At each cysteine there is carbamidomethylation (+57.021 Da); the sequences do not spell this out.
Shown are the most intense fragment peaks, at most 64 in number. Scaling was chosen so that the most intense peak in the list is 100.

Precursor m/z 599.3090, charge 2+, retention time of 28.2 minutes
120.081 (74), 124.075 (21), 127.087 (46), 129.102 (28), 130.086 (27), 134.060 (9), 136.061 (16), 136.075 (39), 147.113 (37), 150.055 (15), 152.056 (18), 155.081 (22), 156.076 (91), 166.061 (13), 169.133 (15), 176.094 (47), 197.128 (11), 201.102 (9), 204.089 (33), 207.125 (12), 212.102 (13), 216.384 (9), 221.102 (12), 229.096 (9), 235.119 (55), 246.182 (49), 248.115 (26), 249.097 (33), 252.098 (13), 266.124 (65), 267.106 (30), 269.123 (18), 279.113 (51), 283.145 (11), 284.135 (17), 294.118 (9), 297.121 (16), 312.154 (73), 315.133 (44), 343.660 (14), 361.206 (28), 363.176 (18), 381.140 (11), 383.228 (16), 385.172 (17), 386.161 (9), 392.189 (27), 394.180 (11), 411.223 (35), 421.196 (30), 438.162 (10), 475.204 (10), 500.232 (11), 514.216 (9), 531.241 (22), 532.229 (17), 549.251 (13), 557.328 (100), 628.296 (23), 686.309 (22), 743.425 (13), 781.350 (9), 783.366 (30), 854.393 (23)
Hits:
- GPNGESVPVDVK, 0.99
PTMs: none
Precursor mass error: -0.2 ppm
Intensity explained: 31%
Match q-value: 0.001
Species: Planoprotostelium fungivorum
Residues whose order the peaks leave open: G1-P2, G4-E5, S6-V7, P8-V9
Peak labels:
120.081 74 ?
124.075 21 ?
127.087 46 a2
129.102 28 y1-H2O
130.086 27 y1-NH3
134.060 9 ?
136.061 16 ?
136.075 39 ?
147.113 37 y1
150.055 15 ?
152.056 18 ?
155.081 22 b2
156.076 91 ?
166.061 13 ?
169.133 15 ?
176.094 47 ?
197.128 11 ?
201.102 9 ?
204.089 33 ?
207.125 12 ?
212.102 13 ?
216.384 9 ?
221.102 12 ?
229.096 9 ?
235.119 55 ?
246.182 49 y2
248.115 26 ?
249.097 33 ?
252.098 13 b3-NH3
266.124 65 ?
267.106 30 ?
269.123 18 b3
279.113 51 ?
283.145 11 ?
284.135 17 ?
294.118 9 ?
297.121 16 ?
312.154 73 int(PVD)
315.133 44 ?
343.660 14 ?
361.206 28 y3
363.176 18 ?
381.140 11 ?
383.228 16 int(SVPV)
385.172 17 ?
386.161 9 ?
392.189 27 ?
394.180 11 ?
411.223 35 int(VPVD)
421.196 30 ?
438.162 10 b5-NH3
475.204 10 ?
500.232 11 ?
514.216 9 ?
531.241 22 ?
532.229 17 ?
549.251 13 ?
557.328 100 y5
628.296 23 ?
686.309 22 ?
743.425 13 y7
781.350 9 ?
783.366 30 ?
854.393 23 ?

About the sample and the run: The study covers Lodderomyces parapsilosis and Planoprotostelium fungivorum. Amoebae sonicated; granule-enriched pellet extracted with 2% acetic acid, concentrated (10 kDa filter), reduced, alkylated, precipitated, trypsin/LysC digested; nano-LC (Acclaim PepMap C18, 50 cm) on Q Exactive HF, positive mode, data-dependent Top15 HCD. Sample details: material: amoeba trophozoite cytoplasmic granules; medium: 2 mM phosphate buffer with Candida parapsilosis as food; extract: 2% acetic acid extract of membrane pellet, 10 kDa concentrated. Digestion: trypsin. Instrument of acquisition: Q Exactive HF.